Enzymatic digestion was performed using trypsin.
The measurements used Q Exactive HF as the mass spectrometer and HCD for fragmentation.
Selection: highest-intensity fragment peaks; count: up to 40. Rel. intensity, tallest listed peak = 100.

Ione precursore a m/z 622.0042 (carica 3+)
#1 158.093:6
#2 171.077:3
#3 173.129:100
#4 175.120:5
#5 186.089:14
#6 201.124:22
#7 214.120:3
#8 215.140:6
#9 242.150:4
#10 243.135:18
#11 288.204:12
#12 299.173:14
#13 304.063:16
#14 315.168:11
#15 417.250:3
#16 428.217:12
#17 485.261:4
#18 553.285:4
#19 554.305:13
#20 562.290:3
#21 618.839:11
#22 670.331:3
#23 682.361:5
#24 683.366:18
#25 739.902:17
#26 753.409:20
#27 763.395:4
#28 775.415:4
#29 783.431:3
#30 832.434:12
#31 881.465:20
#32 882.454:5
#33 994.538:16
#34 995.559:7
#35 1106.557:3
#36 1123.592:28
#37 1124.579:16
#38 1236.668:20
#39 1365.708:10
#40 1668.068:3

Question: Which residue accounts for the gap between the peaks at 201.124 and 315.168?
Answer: Difference 114.044, in line with asparagine (N) (residue mass 114.043).

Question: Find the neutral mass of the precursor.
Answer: Taking the proton mass 1.00728 off the m/z and then multiplying by 3 gives 1862.991 Da.

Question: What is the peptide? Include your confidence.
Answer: TVNALEIELQAQHELR
Est. probability: 0.99

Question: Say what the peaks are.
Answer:
158.09 y1-NH3
173.13 a2
175.12 y1
186.09 int(NA)
201.12 b2
214.12 int(VN)
215.14 int(LE-CO)
242.15 int(LQ)
243.14 int(LE)
288.20 y2
299.17 int(NAL)
315.17 b3
417.25 y3
428.22 int(NALE)
485.26 int(LEIE)
553.29 y9-H2O²⁺
554.31 y4
562.29 y9²⁺
618.84 y10²⁺
682.36 y5
683.37 y11²⁺
739.90 y12²⁺
753.41 y6
775.42 y13²⁺
832.43 y14²⁺
881.47 y7
994.54 y8
1106.56 y9-NH3
1123.59 y9
1236.67 y10
1365.71 y11

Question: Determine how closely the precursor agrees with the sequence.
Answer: Error in ppm: +3.1 (calculated m/z 622.0023).

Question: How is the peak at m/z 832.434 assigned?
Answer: The peak at m/z 832.434 is assigned to y14²⁺, which represents the last 14 residues (NALEIELQAQHELR), charge 2+.

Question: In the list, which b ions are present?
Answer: b2 and b3.

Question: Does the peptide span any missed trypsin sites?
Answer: No missed cleavages.